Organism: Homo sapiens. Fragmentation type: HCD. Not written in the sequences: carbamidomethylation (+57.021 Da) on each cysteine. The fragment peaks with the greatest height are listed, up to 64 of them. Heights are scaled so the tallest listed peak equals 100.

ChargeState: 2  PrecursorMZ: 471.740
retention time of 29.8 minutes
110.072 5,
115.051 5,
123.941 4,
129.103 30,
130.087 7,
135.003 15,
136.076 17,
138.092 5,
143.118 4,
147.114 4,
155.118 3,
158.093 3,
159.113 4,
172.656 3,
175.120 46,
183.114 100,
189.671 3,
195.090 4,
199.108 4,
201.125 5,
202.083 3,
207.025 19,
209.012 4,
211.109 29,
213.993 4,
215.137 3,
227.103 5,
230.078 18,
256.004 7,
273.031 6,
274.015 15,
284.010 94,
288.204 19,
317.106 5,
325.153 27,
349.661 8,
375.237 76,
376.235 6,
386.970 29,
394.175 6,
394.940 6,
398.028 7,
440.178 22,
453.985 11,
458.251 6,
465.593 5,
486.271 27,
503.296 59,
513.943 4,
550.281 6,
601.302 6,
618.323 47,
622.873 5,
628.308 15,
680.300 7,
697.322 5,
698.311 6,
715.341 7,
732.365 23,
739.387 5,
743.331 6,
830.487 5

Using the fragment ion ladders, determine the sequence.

Precursor at m/z 471.740 and 2+, hence neutral mass 941.465 Da.

y ladder (C-terminus first), start = water + proton (19.018):
y1 175.120: +156.102 = R
y2 288.204: +113.084 = L/I
y3 375.237: +87.033 = S
y4 503.296: +128.059 = Q
y5 618.323: +115.027 = D
y6 732.365: +114.042 = N
Taking the last y ion from MH+ leaves 210.11 = a gap that this step does not resolve

Stepping through the b ions from the N-terminus, beginning from a proton (1.007):
b? 211.109: +210.102 = a gap that this step does not resolve
b? 325.153: +114.044 = N
b? 440.178: +115.025 = D

Partial sequence: <gap 210.102>NDQSLR. L stands for leucine or isoleucine, which have the same mass.

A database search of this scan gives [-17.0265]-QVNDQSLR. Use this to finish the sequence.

[-17.0265]-QV weighs 210.100, for the gap of 210.102.
Its calculated mass is 941.457 Da, and the precursor gives 941.465.

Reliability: confident
Marked peaks: y1-NH3 (158.093); y1 (175.120); a2 (183.114); SL internal (201.125); ND-CO internal (202.083); b2 (211.109); ND internal (230.078); y2 (288.204); b3 (325.153); y3 (375.237); b4 (440.178); y4-NH3 (486.271); y4 (503.296); y5-NH3 (601.302); y5 (618.323); y6-NH3 (715.341); y6 (732.365)